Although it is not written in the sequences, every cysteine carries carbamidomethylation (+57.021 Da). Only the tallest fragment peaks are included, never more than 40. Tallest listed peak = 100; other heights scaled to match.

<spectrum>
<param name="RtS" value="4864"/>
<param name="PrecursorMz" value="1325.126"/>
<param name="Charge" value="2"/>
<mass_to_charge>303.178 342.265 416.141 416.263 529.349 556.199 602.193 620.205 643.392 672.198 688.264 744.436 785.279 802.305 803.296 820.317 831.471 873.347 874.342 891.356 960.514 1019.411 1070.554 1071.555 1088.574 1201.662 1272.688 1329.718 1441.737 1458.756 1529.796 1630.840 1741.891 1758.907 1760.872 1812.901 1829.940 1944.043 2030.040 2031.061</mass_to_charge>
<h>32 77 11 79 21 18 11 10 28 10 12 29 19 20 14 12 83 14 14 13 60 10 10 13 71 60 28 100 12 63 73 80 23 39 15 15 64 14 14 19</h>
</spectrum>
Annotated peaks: 303.178 y2, 416.263 y3, 529.349 y4, 643.392 y5, 744.436 y6, 831.471 y7, 960.514 y8, 1088.574 y9, 1201.662 y10, 1272.688 y11, 1329.718 y12, 1458.756 y13, 1529.796 y14, 1630.840 y15, 1758.907 y16, 1829.940 y17, 2030.040 y19, 416.141 b4, 620.205 b6, 820.317 b8, 891.356 b9, 1019.411 b10, 1070.554 y9-H2O, 1071.555 y9-NH3, 1441.737 y13-NH3, 1741.891 y16-NH3, 1812.901 y17-NH3, 556.199 b6-CH4SO, 602.193 b6-H2O, 802.305 b8-H2O, 803.296 b8-NH3, 873.347 b9-H2O
Candidates:
  N[+0.9840]ANDGM[+15.9949]SLAQTAEGALQESTNILQR | 90%
  NAN[+0.9840]DGM[+15.9949]SLAQTAEGALQESTNILQR | 10%
The site of the modification is ambiguous.
Modified residues: deamidation on N1 and oxidation on M6
Molecular formula: C106H177N33O44S
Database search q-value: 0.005
Protein: Flagellin (fliC, Q884Y7)
Position in protein: 67-91
Observed mass: 2648.237 Da

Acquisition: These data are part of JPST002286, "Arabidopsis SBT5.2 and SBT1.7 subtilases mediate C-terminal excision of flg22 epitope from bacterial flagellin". Sample details: organism: Arabidopsis thaliana; strain: Columbia; material: submerged culture medium; genotype: wild type; medium: B5 liquid medium with 1% sucrose; extract: Lys-C/trypsin digest. The peptides result from digestion with trypsin. Mass spectrometer: Q Exactive. Fragmentation method: HCD.